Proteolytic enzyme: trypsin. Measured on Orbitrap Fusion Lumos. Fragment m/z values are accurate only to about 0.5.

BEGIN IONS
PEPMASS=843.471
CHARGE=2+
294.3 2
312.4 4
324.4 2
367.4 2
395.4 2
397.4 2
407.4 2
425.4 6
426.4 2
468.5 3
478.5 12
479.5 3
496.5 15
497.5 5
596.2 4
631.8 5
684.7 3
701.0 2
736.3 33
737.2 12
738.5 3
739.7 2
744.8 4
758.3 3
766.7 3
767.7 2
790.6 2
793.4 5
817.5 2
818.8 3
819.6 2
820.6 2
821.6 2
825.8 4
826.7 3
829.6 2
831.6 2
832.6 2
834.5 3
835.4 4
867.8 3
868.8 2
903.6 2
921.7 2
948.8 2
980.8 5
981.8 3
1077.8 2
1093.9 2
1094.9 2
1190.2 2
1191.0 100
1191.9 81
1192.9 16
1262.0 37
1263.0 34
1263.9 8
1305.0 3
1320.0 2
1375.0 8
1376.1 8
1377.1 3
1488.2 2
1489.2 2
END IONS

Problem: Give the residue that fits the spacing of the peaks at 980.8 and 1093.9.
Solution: The distance between the peaks is 113.1, which fits the residue mass of leucine or isoleucine (L/I), 113.1.

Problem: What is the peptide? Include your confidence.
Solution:
1) TPLLAPIEIEEIGYK (secure)

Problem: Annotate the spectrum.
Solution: 738.5 y6 | 980.8 y8 | 1093.9 y9 | 1191.0 y10 | 596.2 y10²⁺ | 1262.0 y11 | 631.8 y11²⁺ | 1375.0 y12 | 1488.2 y13 | 744.8 y13²⁺ | 793.4 y14²⁺ | 312.4 b3 | 425.4 b4 | 496.5 b5 | 948.8 b9 | 478.5 b5-H2O | 468.5 a5 | 426.4 b4 isotope | 479.5 b5-H2O isotope | 497.5 b5 isotope | 739.7 y6 isotope | 981.8 y8 isotope | 1094.9 y9 isotope | 1191.9 y10 isotope | 1263.0 y11 isotope | 1376.1 y12 isotope | 1489.2 y13 isotope

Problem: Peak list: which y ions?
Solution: y6, y8, y9, y10, y11, y12, y13 and y14.

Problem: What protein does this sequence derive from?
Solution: Isocitrate lyase (SELMODRAFT_168147, D8R5U0), residues 248 to 262; it is shared, with other genes numbering 1.